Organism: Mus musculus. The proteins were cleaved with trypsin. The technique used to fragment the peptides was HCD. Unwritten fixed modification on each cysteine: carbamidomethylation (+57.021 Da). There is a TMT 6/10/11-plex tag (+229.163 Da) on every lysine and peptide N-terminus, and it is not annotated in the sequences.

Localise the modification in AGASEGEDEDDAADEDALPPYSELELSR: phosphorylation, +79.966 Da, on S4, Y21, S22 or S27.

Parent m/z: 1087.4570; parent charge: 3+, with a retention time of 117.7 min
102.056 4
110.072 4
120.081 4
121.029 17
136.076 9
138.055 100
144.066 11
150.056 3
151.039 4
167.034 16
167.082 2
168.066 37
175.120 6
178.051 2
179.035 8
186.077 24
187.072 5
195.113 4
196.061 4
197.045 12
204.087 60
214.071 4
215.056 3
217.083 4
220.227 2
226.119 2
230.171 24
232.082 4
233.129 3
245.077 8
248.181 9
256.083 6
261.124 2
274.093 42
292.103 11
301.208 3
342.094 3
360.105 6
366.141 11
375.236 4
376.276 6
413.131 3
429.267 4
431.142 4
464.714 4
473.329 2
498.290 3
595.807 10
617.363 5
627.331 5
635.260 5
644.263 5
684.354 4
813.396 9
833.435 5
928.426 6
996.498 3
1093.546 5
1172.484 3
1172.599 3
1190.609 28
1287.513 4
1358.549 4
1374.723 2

Localization to S4 is in line with y10++ at 595.807, y9+ at 1093.546 and y10+ at 1190.609; localization to Y21 is not. The assignment to S4 agrees with y10++ at 595.807, y9+ at 1093.546 and y10+ at 1190.609, while the assignment to S22 does not. Placement on S4 fits y10++ at 595.807, y9+ at 1093.546 and y10+ at 1190.609; placement on S27 does not. The answer is S4, corresponding to AGAS(+79.97)EGEDEDDAADEDALPPYSELELSR.

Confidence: 90%
What each peak is:
E immonium 102.056
Y immonium 136.076
y1+ 175.120
tag ion 230.171
b1+ 301.208
int(DED-H2O) 342.094
int(DED) 360.105
y3+ 375.236
b3+ 429.267
int(EGED) 431.142
b4-H3PO4+ 498.290
y10++ 595.807
y5+ 617.363
b5-H3PO4+ 627.331
b6-H3PO4+ 684.354
b7-H3PO4+ 813.396
y7+ 833.435
b8-H3PO4+ 928.426
y8+ 996.498
y9+ 1093.546
b10-H3PO4+ 1172.484
y10-H2O+ 1172.599
y10+ 1190.609
b11-H3PO4+ 1287.513
b12-H3PO4+ 1358.549
y12+ 1374.723